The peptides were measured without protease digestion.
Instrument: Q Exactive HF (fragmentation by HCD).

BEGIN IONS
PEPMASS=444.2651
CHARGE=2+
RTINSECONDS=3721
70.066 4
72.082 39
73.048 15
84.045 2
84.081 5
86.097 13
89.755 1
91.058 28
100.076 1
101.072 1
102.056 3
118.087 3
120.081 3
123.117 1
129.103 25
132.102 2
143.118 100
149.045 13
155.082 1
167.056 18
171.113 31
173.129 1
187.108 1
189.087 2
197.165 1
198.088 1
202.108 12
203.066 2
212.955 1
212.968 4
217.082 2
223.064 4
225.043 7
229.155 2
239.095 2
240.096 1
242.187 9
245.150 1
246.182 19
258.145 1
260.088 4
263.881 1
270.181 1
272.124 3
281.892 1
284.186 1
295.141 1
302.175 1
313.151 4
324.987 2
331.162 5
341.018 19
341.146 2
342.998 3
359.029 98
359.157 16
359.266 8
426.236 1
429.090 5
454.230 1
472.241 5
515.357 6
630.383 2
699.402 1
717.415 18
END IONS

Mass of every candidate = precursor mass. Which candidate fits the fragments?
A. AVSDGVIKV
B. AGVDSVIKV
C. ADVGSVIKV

Option A: AVSDGVIKV. Matched b and y ions by option: 8 for A, 3 for B and 3 for C.

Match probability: 0.99
Peak identities: 72.082 immonium V, 84.081 immonium K-NH3, 86.097 immonium L/I, 100.076 y1-H2O, 118.087 y1, 143.118 a2, 171.113 b2, 187.108 internal-VS, 203.066 internal-SD, 229.155 y2-NH3, 242.187 internal-IK, 246.182 y2, 258.145 b3, 260.088 internal-SDG, 270.181 internal-GVI, 272.124 internal-DGV, 359.157 internal-VSDG, 359.266 y3, 515.357 y5, 630.383 y6, 699.402 y7-H2O, 717.415 y7